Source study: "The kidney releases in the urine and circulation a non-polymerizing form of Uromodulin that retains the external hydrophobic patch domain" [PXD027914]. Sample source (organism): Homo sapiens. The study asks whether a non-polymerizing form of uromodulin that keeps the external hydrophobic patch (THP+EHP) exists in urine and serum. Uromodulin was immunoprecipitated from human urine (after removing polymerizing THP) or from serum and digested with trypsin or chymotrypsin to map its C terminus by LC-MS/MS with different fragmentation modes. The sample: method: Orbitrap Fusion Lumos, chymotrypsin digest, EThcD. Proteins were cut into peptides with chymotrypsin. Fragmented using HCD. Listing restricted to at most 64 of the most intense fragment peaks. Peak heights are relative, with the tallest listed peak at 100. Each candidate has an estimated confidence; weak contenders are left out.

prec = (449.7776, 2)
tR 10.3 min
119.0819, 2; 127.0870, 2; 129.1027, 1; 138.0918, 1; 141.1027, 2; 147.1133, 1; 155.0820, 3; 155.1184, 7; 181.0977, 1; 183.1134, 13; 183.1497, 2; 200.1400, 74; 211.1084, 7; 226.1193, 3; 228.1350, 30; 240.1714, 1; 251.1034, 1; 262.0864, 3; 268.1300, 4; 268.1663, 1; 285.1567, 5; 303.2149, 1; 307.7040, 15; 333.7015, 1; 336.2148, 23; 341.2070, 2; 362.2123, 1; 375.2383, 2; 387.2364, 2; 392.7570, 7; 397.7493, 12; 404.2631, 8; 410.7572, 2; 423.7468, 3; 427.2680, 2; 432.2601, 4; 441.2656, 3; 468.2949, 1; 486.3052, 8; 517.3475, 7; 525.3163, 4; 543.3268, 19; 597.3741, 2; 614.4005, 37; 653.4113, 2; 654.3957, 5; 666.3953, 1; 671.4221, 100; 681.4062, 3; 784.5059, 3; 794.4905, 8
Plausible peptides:
#1 NLGPITRK (confidence 99%)
Modifications: none
Calculated mass: 897.5396 Da
Precursor mass error: +1.2 ppm
Bond coverage: 7 of 7
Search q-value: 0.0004
Protein: Uromodulin (UMOD, P07911)
Residues: 600-607
Taxon: Homo sapiens
Observed mass: 897.541 Da
Peptide ends: one end was not made by the enzyme
Order not fixed by the main ion series: none
Fragment ions: 127.0870 = internal GP-CO, 129.1027 = y1-H2O, 147.1133 = y1, 155.0820 = internal GP, 200.1400 = a2, 211.1084 = b2-NH3, 228.1350 = b2, 268.1300 = b3-NH3, 268.1663 = internal LGP, 285.1567 = b3, 303.2149 = y2, 307.7040 = y5++, 336.2148 = y6++, 387.2364 = y3-NH3, 392.7570 = y7++, 404.2631 = y3, 441.2656 = precursor-NH3++, 468.2949 = internal PITR, 517.3475 = y4, 597.3741 = y5-NH3, 614.4005 = y5, 653.4113 = y6-H2O, 654.3957 = y6-NH3, 671.4221 = y6, 784.5059 = y7